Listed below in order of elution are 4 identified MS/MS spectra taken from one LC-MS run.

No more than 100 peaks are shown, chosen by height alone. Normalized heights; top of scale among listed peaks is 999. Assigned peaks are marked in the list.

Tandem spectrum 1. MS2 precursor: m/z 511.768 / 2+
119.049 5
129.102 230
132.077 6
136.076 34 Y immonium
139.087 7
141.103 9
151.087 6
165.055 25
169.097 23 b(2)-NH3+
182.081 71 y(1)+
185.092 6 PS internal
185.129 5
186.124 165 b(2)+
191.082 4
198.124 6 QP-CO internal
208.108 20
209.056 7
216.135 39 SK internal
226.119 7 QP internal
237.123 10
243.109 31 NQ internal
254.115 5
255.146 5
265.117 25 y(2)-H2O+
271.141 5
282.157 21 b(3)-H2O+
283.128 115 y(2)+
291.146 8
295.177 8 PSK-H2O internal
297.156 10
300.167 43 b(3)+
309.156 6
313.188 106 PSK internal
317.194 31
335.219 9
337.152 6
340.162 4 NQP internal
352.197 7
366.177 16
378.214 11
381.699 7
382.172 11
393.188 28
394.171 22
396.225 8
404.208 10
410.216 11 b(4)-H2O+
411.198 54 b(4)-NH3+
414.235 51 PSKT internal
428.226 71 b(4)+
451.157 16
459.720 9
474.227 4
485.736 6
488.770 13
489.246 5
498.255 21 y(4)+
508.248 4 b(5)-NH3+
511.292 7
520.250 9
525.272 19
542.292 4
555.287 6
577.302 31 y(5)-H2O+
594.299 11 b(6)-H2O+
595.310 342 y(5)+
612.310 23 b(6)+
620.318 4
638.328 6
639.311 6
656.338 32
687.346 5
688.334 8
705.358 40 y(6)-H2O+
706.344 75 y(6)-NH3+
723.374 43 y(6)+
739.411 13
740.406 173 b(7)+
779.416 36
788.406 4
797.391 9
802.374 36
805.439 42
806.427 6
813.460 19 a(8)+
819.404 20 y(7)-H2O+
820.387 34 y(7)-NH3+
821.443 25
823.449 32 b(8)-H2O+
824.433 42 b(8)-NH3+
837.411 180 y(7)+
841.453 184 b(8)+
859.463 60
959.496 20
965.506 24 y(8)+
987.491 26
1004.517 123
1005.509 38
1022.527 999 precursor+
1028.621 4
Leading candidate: GKNQPSKTY
Confidence: very strong
Taxon: Homo sapiens

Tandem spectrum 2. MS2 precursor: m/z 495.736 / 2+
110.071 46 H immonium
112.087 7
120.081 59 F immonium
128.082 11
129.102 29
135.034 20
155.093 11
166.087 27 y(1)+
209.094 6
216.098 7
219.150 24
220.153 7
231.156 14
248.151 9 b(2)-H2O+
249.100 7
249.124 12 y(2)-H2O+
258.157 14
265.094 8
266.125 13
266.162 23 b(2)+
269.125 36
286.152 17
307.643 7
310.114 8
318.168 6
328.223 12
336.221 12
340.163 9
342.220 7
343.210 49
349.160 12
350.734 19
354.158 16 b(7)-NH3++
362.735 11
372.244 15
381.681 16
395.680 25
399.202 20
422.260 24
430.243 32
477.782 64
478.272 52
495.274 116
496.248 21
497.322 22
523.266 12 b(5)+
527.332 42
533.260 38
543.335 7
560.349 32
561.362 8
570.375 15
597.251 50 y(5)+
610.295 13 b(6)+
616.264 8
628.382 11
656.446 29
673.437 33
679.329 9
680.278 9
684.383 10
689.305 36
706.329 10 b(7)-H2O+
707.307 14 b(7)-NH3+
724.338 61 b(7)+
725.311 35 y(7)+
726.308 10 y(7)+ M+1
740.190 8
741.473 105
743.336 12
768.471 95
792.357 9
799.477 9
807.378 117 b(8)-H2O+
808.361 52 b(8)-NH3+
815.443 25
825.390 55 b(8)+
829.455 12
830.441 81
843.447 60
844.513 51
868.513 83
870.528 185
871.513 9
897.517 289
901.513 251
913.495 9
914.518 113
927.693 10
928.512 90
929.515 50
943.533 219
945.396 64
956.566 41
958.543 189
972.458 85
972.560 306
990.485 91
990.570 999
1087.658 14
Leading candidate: HKAGESNTF
Confidence: strong
Taxon: Homo sapiens

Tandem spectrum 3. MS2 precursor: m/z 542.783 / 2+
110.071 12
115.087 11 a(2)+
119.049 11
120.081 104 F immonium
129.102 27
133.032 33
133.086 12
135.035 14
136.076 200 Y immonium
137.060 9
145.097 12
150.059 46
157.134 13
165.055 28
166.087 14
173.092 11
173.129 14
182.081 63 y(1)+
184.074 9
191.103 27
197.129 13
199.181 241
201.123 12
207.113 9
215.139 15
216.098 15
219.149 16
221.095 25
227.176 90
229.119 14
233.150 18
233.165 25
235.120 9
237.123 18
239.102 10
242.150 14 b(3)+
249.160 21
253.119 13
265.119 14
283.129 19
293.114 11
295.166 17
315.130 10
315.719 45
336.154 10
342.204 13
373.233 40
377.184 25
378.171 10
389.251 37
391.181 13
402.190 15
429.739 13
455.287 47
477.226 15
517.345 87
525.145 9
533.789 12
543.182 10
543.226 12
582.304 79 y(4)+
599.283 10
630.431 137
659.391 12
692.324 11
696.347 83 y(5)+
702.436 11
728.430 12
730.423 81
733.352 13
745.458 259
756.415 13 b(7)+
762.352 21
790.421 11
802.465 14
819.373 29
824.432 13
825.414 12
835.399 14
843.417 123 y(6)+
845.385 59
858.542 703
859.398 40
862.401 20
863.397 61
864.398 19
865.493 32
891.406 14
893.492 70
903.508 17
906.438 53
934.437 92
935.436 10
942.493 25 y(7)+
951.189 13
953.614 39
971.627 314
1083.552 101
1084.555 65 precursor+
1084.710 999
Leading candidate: AAVFNPRFY
Confidence: strong
Taxon: Homo sapiens
Likely also present: ILLDIKTRL (2+), giving 227.18: b(2)+, 389.25: y(3)+, 455.29: b(4)+, 517.35: y(4)+, 630.43: y(5)+, 745.46: y(6)+, 858.54: y(7)+, 953.61: b(8)+, 971.63: y(8)+

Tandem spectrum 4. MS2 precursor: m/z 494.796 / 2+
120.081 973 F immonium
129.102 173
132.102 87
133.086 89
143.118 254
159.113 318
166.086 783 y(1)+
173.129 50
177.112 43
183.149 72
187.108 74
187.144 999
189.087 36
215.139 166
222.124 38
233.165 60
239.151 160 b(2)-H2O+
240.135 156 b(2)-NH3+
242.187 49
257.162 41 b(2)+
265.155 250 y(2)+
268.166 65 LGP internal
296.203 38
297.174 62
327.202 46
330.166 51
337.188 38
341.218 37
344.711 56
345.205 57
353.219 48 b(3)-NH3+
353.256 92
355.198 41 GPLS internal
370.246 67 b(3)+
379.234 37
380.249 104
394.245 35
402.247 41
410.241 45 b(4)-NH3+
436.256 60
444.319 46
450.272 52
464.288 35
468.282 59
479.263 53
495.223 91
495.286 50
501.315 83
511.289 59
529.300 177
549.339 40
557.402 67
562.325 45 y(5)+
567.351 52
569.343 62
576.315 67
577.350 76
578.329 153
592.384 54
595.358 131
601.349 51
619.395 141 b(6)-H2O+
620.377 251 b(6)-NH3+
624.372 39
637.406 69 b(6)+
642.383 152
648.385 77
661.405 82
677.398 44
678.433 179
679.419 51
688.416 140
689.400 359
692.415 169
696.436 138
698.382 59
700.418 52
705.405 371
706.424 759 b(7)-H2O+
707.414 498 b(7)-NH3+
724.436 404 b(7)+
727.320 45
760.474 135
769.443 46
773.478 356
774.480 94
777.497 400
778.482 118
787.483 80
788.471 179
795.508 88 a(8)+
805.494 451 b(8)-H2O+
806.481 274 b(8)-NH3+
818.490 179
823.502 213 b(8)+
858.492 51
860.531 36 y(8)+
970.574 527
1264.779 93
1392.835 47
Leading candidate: QKLGPLSVF
Confidence: very strong
Taxon: Homo sapiens

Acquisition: Organism of origin: Homo sapiens. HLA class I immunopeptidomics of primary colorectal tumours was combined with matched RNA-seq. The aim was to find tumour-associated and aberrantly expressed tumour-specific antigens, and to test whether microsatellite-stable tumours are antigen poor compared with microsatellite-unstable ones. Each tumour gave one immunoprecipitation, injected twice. Data were acquired on peptides that had not been treated with a protease. Measurements were performed with Orbitrap Ascend as the instrument.